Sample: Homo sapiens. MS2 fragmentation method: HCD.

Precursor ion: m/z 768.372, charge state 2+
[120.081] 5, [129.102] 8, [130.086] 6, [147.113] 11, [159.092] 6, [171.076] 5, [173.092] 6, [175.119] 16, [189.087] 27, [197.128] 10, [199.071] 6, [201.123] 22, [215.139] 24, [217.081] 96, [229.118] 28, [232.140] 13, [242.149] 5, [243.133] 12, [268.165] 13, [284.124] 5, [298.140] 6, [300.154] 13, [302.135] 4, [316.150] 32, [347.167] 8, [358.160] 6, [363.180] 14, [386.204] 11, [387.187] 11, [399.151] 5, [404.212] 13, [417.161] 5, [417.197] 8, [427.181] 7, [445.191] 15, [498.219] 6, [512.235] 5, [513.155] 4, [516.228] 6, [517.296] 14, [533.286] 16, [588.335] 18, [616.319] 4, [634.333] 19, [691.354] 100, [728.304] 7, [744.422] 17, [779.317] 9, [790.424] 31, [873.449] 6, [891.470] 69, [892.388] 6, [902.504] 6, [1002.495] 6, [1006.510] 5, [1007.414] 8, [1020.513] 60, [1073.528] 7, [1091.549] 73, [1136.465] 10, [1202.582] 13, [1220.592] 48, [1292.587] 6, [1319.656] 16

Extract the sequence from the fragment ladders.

Charge 2+ and m/z 768.372 put the neutral mass of the precursor at 1534.729 Da.

y series, read from the C-terminus, beginning at water plus a proton (19.018):
y1 175.119: +156.101 = R
y2 232.140: +57.021 = G
y3 363.180: +131.040 = M
y5 533.286: +170.106 = tentatively A + V, or G + L/I, order unknown
y6 634.333: +101.047 = T
y7 691.354: +57.021 = G
y8 790.424: +99.070 = V
y9 891.470: +101.046 = T
y10 1020.513: +129.043 = E
y11 1091.549: +71.036 = A
y12 1220.592: +129.043 = E
y13 1319.656: +99.064 = V
MH+ - last y ion: 216.08 = tentatively D + T, or E + S, order unknown

b series, reading in from the N-terminus, initial value a proton (1.007):
b2 217.081: +216.074 = tentatively D + T, or E + S, order unknown
b3 316.150: +99.069 = V
b4 445.191: +129.041 = E
b5 516.228: +71.037 = A

Result: <216.074>VEAETVGT<170.106>MGR, incomplete where a mass is shown.

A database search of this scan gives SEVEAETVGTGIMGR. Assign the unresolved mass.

216.074 = SE (calculated 216.075)
170.106 = GI (calculated 170.106)
Total: 1534.730 Da calculated, 1534.729 Da from the precursor.

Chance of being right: 0.99
Assigned peaks:
175.119	y1+
189.087	a2+
199.071	b2-H2O+
201.123	internal-TV
217.081	b2+
229.118	internal-EV
232.140	y2+
284.124	internal-AET-H2O
298.140	b3-H2O+
300.154	internal-VEA
302.135	internal-AET
316.150	b3+
358.160	internal-EVE
363.180	y3+
387.187	internal-ETVG
417.197	a4+
427.181	b4-H2O+
445.191	b4+
498.219	b5-H2O+
516.228	b5+
533.286	y5+
616.319	y6-H2O+
634.333	y6+
691.354	y7+
728.304	b7-H2O+
790.424	y8+
891.470	y9+
1002.495	y10-H2O+
1020.513	y10+
1091.549	y11+
1202.582	y12-H2O+
1220.592	y12+
1319.656	y13+